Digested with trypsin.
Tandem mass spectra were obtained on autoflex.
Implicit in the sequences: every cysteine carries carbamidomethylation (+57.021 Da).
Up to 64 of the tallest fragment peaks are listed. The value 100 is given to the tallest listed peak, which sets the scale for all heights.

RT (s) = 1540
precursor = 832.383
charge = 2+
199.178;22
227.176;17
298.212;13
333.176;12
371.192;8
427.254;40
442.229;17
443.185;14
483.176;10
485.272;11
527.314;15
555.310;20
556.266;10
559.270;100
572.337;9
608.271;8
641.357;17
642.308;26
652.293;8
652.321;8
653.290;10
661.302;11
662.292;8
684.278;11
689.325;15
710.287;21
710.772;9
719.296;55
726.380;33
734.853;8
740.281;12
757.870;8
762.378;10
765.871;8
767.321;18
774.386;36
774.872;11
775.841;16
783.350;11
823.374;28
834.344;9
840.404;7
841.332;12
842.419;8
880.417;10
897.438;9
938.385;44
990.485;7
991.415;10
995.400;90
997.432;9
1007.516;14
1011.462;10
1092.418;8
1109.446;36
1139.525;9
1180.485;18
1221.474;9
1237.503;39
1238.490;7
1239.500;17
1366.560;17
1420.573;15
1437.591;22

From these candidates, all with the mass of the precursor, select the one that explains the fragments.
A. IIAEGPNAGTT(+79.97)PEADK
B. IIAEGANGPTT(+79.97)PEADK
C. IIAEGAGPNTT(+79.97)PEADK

B fits best. The b and y ions that match come to 13 for A, 18 for B and 15 for C.

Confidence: confident
Fragment ions: 333.176 is y3; 559.270 is y5; 740.281 is y6; 841.332 is y7; 938.385 is y8; 995.400 is y9; 1109.446 is y10; 1180.485 is y11; 1237.503 is y12; 1366.560 is y13; 1437.591 is y14; 719.296 is y14^2+; 775.841 is y15^2+; 227.176 is b2; 298.212 is b3; 427.254 is b4; 555.310 is b6; 726.380 is b8; 642.308 is y6-H3PO4; 840.404 is y8-H3PO4; 897.438 is y9-H3PO4; 1011.462 is y10-H3PO4; 1092.418 is y10-NH3; 1139.525 is y12-H3PO4; 1420.573 is y14-NH3; 710.287 is y14-H2O^2+; 710.772 is y14-NH3^2+; 767.321 is y15-NH3^2+; 652.321 is b7-NH3; 1007.516 is b11-H3PO4; 199.178 is a2; 527.314 is a6; 823.374 is precursor-H2O^2+; 371.192 is int(IAEG)